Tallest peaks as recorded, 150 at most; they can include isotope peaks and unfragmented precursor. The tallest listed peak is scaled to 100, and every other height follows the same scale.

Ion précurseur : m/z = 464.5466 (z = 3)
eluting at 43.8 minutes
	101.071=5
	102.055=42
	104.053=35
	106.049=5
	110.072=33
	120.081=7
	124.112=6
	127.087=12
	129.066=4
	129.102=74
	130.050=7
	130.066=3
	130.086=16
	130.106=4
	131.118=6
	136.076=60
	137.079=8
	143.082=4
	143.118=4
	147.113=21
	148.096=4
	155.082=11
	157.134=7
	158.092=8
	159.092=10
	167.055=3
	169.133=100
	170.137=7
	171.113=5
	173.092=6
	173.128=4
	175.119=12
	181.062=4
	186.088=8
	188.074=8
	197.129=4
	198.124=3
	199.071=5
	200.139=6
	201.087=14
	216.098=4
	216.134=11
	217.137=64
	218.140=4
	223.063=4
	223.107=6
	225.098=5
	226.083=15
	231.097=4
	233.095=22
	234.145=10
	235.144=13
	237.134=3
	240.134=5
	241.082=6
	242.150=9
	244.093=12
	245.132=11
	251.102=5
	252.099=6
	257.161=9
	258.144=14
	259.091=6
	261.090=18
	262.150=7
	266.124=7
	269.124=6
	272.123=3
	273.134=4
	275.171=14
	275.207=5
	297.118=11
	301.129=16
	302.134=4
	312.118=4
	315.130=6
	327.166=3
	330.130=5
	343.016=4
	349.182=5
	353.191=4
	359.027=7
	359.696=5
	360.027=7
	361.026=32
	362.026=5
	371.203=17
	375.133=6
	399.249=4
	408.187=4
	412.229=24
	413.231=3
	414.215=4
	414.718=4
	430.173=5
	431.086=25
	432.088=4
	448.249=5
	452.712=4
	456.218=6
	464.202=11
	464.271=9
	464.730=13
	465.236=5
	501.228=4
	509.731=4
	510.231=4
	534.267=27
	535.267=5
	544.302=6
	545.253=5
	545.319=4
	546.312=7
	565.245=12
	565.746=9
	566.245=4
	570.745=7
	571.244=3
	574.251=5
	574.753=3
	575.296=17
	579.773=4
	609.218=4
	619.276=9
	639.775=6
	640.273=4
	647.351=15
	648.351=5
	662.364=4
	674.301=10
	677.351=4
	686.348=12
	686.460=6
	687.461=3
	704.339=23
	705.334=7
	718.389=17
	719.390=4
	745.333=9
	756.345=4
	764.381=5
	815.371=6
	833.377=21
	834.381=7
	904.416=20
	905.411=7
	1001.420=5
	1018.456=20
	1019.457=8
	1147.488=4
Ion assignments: 147.113 = y1 +K, 275.171 = y2 +Q, 412.229 = y3 +H, 575.296 = y4 +Y, 704.339 = y5 +E, 833.377 = y6 +E, 904.416 = y7 +A, 452.712 = y7²⁺, 1018.456 = y8 +N, 509.731 = y8²⁺, 1147.488 = y9 +E, 574.251 = y9²⁺, 639.775 = y10²⁺ +M, 245.132 = b2 +LM, 129.102 = y1-H2O, 130.086 = y1-NH3, 257.161 = y2-H2O, 258.144 = y2-NH3, 815.371 = y6-H2O, 408.187 = y6-H2O²⁺, 565.245 = y9-H2O²⁺, 217.137 = a2, 297.118 = int. ENA-H2O, 312.118 = int. AEE-H2O, 315.130 = int. ENA, 330.130 = int. AEE, 375.133 = int. MEN, 430.173 = int. EYH, 101.071 = imm(Q), 102.055 = imm(E), 104.053 = imm(M), 110.072 = imm(H), 136.076 = imm(Y), 137.079 = imm(Y) iso1, 218.140 = a2 iso1, 413.231 = y3 iso1, 510.231 = y8²⁺ iso1, 565.746 = y9-H2O²⁺ iso1, 566.245 = y9-H2O²⁺ iso2, 574.753 = y9²⁺ iso1, 640.273 = y10²⁺ iso1, 834.381 = y6 iso1, 905.411 = y7 iso1, 1019.457 = y8 iso1
Sequence: LMENAEEYHQK [99%]
Modified residues: none; Elemental formula: C59H90N16O21S; Theoretical neutral mass: 1390.6187 Da; Matched intensity: 43%; Bond coverage: 10 of 10; Stretches of unproven order: none

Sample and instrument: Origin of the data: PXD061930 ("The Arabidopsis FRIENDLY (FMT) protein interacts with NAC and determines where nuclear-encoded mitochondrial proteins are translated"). Sample organism: Arabidopsis thaliana. The study asks which proteins are near the Arabidopsis FRIENDLY (FMT) protein during translation, using TurboID proximity labelling. Seedlings expressing Turbo-FMT or the Turbo-YFP control were labelled with biotin, with or without prior cycloheximide to block translation. Biotinylated proteins were purified and identified by LC-MS/MS. The sample: material: seedlings; time: 8 days growth, 6 h biotin labelling; medium: liquid medium; extract: streptavidin-purified biotinylated proteins, on-bead trypsin digest. Protein digestion was performed with trypsin. Note that the instrument was Q Exactive Plus.